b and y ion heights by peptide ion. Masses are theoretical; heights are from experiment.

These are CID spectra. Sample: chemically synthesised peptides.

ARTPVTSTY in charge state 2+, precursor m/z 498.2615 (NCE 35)
182.081	46	y1
228.146	6	b2
263.161	1	b5(2+)
283.129	31	y2
313.685	2	b6(2+)
329.193	7	b3
357.201	1	b7(2+)
370.161	22	y3
407.725	37	b8(2+)
426.246	1	b4
462.743	1	y8(2+)
471.209	46	y4
525.314	54	b5
570.277	1	y5
626.362	46	b6
667.330	8	y6
713.394	36	b7
768.377	10	y7
814.442	100	b8

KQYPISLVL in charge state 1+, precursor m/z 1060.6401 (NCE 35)
344.254	1	y3
420.224	4	b3
431.286	1	y4
517.277	1	b4
544.370	1	y5
630.361	9	b5
641.423	23	y6
717.393	7	b6
804.487	21	y7
830.477	43	b7
929.545	100	b8
932.545	6	y8

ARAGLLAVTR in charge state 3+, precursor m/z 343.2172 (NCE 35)
114.576	1	b2(2+)
175.119	5	y1
188.121	12	y3(2+)
223.640	40	y4(2+)
228.146	1	b2
235.148	2	b5(2+)
276.167	30	y2
280.182	18	y5(2+)
291.690	81	b6(2+)
299.183	1	b3
327.208	100	b7(2+)
356.204	1	b4
365.235	1	y7(2+)
375.235	75	y3
376.742	37	b8(2+)
427.266	8	b9(2+)
446.272	85	y4
469.288	31	b5
559.356	2	y5
582.372	39	b6
653.409	12	b7
752.478	1	b8

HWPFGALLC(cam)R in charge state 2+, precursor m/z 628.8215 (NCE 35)
313.148	1	b5(2+)
324.146	46	b2
335.150	1	y2
345.192	1	y6(2+)
405.208	1	b7(2+)
418.726	1	y7(2+)
421.198	1	b3
448.234	1	y3
461.750	1	b8(2+)
467.252	1	y8(2+)
541.766	2	b9(2+)
560.292	15	y9(2+)
561.318	14	y4
568.267	1	b4
632.355	1	y5
689.376	2	y6
696.325	1	b6
809.409	1	b7
836.445	2	y7
922.493	1	b8
933.497	100	y8
1082.524	1	b9
1119.577	3	y9

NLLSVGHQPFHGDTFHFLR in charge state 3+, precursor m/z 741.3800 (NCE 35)
218.139	1	y3(2+)
228.134	5	b2
288.203	1	y2
341.218	11	b3
360.203	1	y5(2+)
361.203	1	b7(2+)
425.233	1	b8(2+)
428.250	3	b4
435.271	6	y3
468.240	1	y7(2+)
527.319	1	b5
547.293	2	b10(2+)
565.281	11	y9(2+)
572.330	7	y4
584.340	1	b6
615.823	6	b11(2+)
638.815	1	y10(2+)
644.333	4	b12(2+)
687.341	17	y11(2+)
701.847	9	b13(2+)
719.399	5	y5
721.399	6	b7
751.370	3	y12(2+)
752.371	2	b14(2+)
819.900	8	y13(2+)
820.446	20	y6
848.411	51	y14(2+)
849.458	24	b8
894.434	4	b16(2+)
897.945	26	y15(2+)
935.473	4	y7
941.461	100	y16(2+)
967.968	1	b17(2+)
992.495	13	y8
998.003	67	y17(2+)
1024.510	5	b18(2+)
1054.545	1	y18(2+)
1093.579	5	b10
1129.554	4	y9
1230.638	1	b11
1276.622	1	y10
1287.659	1	b12
1373.675	7	y11
1402.686	1	b13
1501.734	1	y12
1503.734	1	b14

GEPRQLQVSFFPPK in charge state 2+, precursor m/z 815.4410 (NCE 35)
244.166	4	y2
284.124	1	b3
341.218	36	y3
405.217	1	b7(2+)
411.231	1	y7(2+)
440.225	2	b4
454.751	1	b8(2+)
475.261	1	y8(2+)
488.287	5	y4
498.267	5	b9(2+)
568.284	1	b5
571.801	2	b10(2+)
595.832	2	y10(2+)
635.355	3	y5
645.336	3	b11(2+)
681.368	3	b6
693.862	3	b12(2+)
722.387	100	y6
722.409	100	y12(2+)
742.388	4	b13(2+)
786.930	23	y13(2+)
809.426	1	b7
821.456	1	y7
908.495	7	b8
949.514	2	y8
995.527	4	b9
1062.598	3	y9
1142.595	11	b10
1190.657	2	y10
1289.664	66	b11
1346.758	1	y11
1386.716	1	b12
1443.811	1	y12
1483.769	1	b13
1572.853	1	y13

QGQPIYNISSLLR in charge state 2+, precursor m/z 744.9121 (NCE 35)
288.203	7	y2
314.146	22	b3
401.287	4	y3
401.743	4	y7(2+)
411.199	1	b4
483.274	1	y8(2+)
488.319	14	y4
524.283	5	b5
539.816	1	y9(2+)
575.351	35	y5
588.343	53	y10(2+)
652.372	7	y11(2+)
680.883	2	y12(2+)
687.346	6	b6
688.435	18	y6
801.389	2	b7
802.478	37	y7
914.473	4	b8
965.541	58	y8
1001.505	2	b9
1078.625	4	y9
1088.537	1	b10
1175.678	100	y10
1201.621	2	b11
1303.737	2	y11
1314.705	2	b12
1360.758	1	y12